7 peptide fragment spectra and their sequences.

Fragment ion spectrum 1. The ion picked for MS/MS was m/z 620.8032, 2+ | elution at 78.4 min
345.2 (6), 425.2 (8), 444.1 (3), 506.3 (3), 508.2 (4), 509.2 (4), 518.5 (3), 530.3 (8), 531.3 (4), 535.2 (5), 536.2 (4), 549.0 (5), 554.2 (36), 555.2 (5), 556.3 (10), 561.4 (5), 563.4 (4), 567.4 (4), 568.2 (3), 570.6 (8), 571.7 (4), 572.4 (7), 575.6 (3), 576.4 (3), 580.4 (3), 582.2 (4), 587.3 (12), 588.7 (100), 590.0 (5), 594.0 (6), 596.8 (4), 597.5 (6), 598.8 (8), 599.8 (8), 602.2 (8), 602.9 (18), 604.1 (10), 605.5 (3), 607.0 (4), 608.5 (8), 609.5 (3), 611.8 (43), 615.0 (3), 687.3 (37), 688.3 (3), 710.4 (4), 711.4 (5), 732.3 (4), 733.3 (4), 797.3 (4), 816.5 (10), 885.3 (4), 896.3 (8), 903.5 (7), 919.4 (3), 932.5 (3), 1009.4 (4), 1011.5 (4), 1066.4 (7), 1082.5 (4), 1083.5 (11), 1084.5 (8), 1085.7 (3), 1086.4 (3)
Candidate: (+229.16)-DVQDESYR (prob. 99%)
Assigned peaks: 611.8: precursor-H2O++, 687.3: b4+, 554.2: y4+, 816.5: b5+, 896.3: y7+, 425.2: y3+, 1066.4: b7+, 903.5: b6+, 572.4: b3+, 345.2: b1+, 797.3: y6+, 688.3: b4+ iso1

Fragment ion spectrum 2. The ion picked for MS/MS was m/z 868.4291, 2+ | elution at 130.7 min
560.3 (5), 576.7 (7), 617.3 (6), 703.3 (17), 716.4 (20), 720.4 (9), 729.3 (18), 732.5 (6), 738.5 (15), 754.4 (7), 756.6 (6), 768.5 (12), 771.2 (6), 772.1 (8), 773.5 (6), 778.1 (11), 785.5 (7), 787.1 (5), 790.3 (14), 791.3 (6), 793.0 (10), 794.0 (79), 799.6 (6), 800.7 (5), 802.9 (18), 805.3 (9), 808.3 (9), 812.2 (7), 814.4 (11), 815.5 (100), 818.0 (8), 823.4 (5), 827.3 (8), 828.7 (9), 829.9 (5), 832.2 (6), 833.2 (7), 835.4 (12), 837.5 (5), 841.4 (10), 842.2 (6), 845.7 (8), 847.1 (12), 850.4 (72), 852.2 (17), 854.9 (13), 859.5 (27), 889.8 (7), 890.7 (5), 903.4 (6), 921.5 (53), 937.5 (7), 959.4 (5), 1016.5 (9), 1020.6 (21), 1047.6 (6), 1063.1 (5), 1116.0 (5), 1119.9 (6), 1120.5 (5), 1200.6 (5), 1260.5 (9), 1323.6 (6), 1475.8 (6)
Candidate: (+229.16)-SATQVVSNDENTEL (prob. 90%)
Assigned peaks: 815.5: b6+, 921.5: y8+, 859.5: precursor-H2O++, 1020.6: y9+, 716.4: b5+, 703.3: y6-NH3+, 720.4: y6+, 1260.5: b10+, 1016.5: b8+, 617.3: b4+, 1475.8: b12+, 903.4: y8-H2O+

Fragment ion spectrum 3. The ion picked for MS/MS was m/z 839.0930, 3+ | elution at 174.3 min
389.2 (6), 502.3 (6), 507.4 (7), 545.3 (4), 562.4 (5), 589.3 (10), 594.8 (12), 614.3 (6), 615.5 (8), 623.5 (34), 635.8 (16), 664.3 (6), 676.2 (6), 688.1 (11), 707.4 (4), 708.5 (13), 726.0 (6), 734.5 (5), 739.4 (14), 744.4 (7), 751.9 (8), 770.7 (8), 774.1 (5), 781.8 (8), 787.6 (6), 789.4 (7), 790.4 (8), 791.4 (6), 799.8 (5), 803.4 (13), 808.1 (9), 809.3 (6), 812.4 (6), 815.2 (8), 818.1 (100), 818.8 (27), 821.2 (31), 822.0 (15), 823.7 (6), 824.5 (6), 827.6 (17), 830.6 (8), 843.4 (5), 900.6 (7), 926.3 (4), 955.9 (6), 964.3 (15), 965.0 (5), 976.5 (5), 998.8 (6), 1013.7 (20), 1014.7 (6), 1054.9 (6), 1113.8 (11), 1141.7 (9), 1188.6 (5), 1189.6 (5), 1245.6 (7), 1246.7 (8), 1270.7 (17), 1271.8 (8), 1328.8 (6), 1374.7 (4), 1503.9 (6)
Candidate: (+229.16)-ILC(+57.02)QVGLQEGPDGENSSLVDR (prob. 99%)
Assigned peaks: 623.5: y12++, 1013.7: b7+, 1270.7: b9+, 635.8: b9++, 964.3: b16++, 594.8: y11++, 688.1: y13++, 1113.8: b19++, 589.3: y5+, 808.1: y15++, 1141.7: b8+, 770.7: b12++, 1271.8: b9+ iso1, 751.9: y14++, 790.4: y7+, 900.6: b6+, 744.4: b4+, 1245.6: y12+, 502.3: y4+, 1014.7: b7+ iso1, 389.2: y3+, 664.3: b10++, 1188.6: y11+, 843.4: b5+, 976.5: y9+, 1374.7: y13+

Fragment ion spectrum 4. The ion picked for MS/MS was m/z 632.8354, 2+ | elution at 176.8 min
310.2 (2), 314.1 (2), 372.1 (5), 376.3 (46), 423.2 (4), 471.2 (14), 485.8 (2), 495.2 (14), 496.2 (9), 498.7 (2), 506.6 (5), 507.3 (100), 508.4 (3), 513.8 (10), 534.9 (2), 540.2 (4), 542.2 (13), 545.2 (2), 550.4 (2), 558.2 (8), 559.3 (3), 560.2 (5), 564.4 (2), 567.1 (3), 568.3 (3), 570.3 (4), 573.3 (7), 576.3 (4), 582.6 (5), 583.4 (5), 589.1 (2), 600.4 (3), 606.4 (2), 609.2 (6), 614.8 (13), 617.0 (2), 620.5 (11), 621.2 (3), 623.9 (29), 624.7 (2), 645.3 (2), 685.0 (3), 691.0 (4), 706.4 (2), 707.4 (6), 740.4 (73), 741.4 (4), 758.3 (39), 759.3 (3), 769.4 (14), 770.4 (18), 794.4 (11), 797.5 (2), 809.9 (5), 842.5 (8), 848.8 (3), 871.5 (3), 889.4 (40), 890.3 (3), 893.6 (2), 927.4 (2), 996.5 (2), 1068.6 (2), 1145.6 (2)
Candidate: (+42.01)-AEEVSSLMK(+229.16) (prob. 99%)
Assigned peaks: 507.3: y2+, 740.4: b7-H2O+, 376.3: y1+, 889.4: b8+, 758.3: b7+, 623.9: precursor-H2O++, 471.2: b4+, 620.5: y3+, 794.4: y5+, 558.2: b5+, 707.4: y4+, 372.1: b3+, 540.2: b5-H2O+, 576.3: y8++, 741.4: b7-H2O+ iso1, 559.3: b5+ iso1, 759.3: b7+ iso1, 890.3: b8+ iso1, 508.4: y2+ iso1, 893.6: y6+, 645.3: b6+

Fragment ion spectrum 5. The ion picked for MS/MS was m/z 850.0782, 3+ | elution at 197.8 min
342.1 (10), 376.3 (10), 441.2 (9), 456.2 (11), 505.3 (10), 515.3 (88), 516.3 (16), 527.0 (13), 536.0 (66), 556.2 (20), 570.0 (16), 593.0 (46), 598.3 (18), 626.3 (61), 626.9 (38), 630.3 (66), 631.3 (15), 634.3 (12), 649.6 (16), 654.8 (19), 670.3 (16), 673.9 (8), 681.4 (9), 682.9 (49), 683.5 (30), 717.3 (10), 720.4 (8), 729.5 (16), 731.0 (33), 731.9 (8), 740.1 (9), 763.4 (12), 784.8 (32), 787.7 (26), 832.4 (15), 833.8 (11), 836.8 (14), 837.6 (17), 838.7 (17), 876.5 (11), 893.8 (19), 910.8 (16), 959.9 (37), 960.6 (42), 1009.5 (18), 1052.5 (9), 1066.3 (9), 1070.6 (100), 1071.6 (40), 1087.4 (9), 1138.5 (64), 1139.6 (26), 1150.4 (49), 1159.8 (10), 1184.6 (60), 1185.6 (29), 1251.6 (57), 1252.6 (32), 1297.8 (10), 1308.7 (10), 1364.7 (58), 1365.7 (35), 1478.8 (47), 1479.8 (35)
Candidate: (+229.16)-VTFSDDDEIINPEDVDPSVGR (prob. 90%)
Assigned peaks: 1070.6: y10+, 515.3: y5+, 630.3: y6+, 536.0: y10++, 1138.5: b8+, 1184.6: y11+, 1364.7: b10+, 1251.6: b9+, 682.9: b10++, 1478.8: b11+, 593.0: y11++, 1071.6: y10+ iso1, 959.9: b15++, 1479.8: b11+ iso1, 1365.7: b10+ iso1, 731.0: b11-H2O++, 1252.6: b9+ iso1, 1185.6: y11+ iso1, 1139.6: b8+ iso1, 1009.5: b7+, 516.3: y5+ iso1, 729.5: y7+, 570.0: b8++, 910.8: b14++, 649.6: y12++, 631.3: y6+ iso1, 527.0: y10-H2O++, 876.5: b6-H2O+ or y16-H2O++, 1297.8: y12+, 505.3: b7++, 1066.3: b17++, 740.1: b11++, 1052.5: y10-H2O+, 673.9: b10-H2O++

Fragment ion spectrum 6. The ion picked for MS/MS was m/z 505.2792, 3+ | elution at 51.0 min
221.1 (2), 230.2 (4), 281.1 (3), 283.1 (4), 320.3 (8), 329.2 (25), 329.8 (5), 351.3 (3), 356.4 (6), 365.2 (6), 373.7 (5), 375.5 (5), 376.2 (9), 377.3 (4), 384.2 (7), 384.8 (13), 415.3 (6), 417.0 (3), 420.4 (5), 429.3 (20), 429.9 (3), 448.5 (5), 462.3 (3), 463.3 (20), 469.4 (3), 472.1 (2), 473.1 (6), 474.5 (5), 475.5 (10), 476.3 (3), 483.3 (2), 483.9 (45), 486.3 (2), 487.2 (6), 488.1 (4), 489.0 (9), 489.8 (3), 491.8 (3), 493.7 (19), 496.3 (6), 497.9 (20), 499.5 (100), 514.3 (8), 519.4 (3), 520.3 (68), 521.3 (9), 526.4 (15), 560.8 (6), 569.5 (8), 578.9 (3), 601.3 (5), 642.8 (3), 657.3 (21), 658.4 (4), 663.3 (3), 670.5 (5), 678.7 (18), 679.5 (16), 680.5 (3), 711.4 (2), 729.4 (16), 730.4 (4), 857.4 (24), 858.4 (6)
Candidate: (+229.16)-FHSQQHGSK(+229.16) (prob. 99%)
Assigned peaks: 499.5: precursor-H2O+++, 520.3: y3+, 329.2: y4++, 857.4: b5+, 657.3: y4+, 463.3: y2+, 429.3: b5++, 497.9: b6++, 729.4: b4+, 526.4: b7++, 489.0: b6-H2O++, 521.3: y3+ iso1, 376.2: y1+, 514.3: b2+, 858.4: b5+ iso1, 365.2: b4++, 601.3: b3+, 658.4: y4+ iso1, 730.4: b4+ iso1, 711.4: b4-H2O+, 486.3: a2+

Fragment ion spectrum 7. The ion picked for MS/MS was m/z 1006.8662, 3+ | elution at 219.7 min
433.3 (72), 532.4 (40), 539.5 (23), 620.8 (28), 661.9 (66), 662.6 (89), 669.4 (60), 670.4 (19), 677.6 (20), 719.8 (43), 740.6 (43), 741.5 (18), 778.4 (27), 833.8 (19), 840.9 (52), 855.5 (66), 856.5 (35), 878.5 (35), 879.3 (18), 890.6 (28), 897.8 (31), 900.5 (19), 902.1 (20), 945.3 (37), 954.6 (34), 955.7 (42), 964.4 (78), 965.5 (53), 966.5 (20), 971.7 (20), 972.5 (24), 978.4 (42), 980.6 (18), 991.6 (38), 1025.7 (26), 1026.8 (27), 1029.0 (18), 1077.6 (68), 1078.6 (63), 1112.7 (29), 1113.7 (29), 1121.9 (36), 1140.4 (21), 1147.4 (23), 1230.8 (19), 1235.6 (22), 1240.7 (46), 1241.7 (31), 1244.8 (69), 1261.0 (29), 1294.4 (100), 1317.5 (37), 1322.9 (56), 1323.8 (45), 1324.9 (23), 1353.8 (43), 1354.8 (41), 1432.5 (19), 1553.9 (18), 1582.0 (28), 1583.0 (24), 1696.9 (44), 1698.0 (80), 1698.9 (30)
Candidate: (+229.16)-AAYQDADIYILDDPLSAVDAHVGK(+229.16) (prob. 99%)
Assigned peaks: 964.4: b7+, 433.3: y2+, 1077.6: b8+, 855.5: y6+, 669.4: y4+, 1322.9: y11+, 965.5: b7+ iso1, 1240.7: b9+, 1323.8: y11+ iso1, 1696.9: b13+, 719.8: y12++, 740.6: y5+, 1353.8: b10+, 1354.8: b10+ iso1, 532.4: y3+, 945.3: b15-H2O++, 856.5: y6+ iso1, 954.6: y7+, 1241.7: b9+ iso1, 897.8: b14++, 1112.7: y9+, 1582.0: b12+, 778.4: b5+, 1025.7: y8+, 1583.0: b12+ iso1, 539.5: b8++, 1140.4: b19++, 677.6: b10++, 971.7: y16++, 833.8: y14++, 670.4: y4+ iso1, 741.5: y5+ iso1

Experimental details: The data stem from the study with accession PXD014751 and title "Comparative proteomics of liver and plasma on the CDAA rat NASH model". Sample organism: Rattus norvegicus. Sample conditions: strain: Han Wistar (RjHan:WI); time: 12 weeks on diet; diet: CDAA and CSAA animals mixed in one TMT plex. Peptides were generated by digestion with trypsin. Peptides were fragmented with CID and the spectra were recorded on Orbitrap Fusion Lumos. The fragment scans are low resolution (about ±0.5 m/z).